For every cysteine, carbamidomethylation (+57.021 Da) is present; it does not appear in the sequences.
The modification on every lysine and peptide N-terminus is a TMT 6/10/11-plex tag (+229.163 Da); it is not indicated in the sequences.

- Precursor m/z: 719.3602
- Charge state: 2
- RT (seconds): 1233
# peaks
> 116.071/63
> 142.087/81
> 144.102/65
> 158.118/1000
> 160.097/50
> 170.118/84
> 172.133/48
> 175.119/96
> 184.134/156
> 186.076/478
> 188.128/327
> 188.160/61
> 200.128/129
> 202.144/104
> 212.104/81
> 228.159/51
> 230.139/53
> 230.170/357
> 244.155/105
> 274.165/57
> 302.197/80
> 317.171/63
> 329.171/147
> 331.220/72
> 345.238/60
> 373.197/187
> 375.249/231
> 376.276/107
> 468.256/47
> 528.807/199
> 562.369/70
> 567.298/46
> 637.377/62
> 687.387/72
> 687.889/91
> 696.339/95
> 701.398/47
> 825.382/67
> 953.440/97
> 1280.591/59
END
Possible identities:
* SSYEEQPNVR (0.90)
Modifications: only the fixed ones
Molecular formula: C58[13C]4H97N16[15N]O22
Precursor mass error: -2.8 ppm
Explained intensity: 15%
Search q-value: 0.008
From protein: Transmembrane protein 231 (Tmem231, Q3U284)
Protein positions: 53-62
Measured neutral mass: 1436.706 Da
Order not fixed by the main ion series: S1-Y3, P7-V9
Peak identities: y1 = 175.119, b3 = 567.298, b4 = 696.339, b5 = 825.382, b6 = 953.440, y4-NH3 = 468.256, intact tag = 230.170

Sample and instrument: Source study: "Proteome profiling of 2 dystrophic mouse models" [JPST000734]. Taxonomy: Mus musculus. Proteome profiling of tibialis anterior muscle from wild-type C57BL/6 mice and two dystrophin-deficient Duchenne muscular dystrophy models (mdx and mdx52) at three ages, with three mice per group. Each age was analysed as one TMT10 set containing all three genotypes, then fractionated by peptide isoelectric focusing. Recorded for this sample: strain: C57BL/6 background; material: tibialis anterior muscle; health: mixed: healthy and Duchenne muscular dystrophy models; time: 80 weeks of age; multiplexed genotypes: wild type, mdx, mdx52 (3 mice each); fraction: IEF fraction 48. Digestion: trypsin. The mass spectrometer used was Q Exactive, with HCD as the fragmentation method.